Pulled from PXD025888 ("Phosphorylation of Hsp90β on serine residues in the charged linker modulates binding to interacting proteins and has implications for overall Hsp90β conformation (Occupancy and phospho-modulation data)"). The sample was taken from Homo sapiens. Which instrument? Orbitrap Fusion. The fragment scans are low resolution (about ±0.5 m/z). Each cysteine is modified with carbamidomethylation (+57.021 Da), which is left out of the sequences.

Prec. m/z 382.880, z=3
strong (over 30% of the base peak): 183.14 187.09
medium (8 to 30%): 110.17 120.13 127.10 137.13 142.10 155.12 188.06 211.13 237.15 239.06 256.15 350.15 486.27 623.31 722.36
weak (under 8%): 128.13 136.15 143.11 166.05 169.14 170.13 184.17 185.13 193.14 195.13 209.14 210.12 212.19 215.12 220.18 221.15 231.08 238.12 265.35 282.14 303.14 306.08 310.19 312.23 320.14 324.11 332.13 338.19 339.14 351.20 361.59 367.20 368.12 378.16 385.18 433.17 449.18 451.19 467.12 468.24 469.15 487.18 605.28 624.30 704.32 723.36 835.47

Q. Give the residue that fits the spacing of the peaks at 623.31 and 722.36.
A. The residue mass of valine (V) is 99.07, which matches the gap of 99.05.

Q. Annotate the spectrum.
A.
- imm. H, 110.17
- y1-18, 137.13
- y1, 155.12
- a2, 187.09
- b2, 215.12
- y2-17, 239.06
- y2, 256.15
- y3-18, 367.20
- y3, 385.18
- y4, 486.27
- y4 13C, 487.18
- y5, 623.31
- y5 13C, 624.30
- y6, 722.36
- y6 13C, 723.36
- y7, 835.47

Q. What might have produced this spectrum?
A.
1. DVPIVHTETK(+8), 0.99

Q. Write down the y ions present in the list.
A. y1, y2, y3, y4, y5, y6 and y7.

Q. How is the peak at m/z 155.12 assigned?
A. For m/z 155.12, the assignment is y1: the last residue (K), charge 1+.

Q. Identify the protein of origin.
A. Protein 4.1 (EPB41, P11171), residues 754 to 763.

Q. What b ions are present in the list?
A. b2.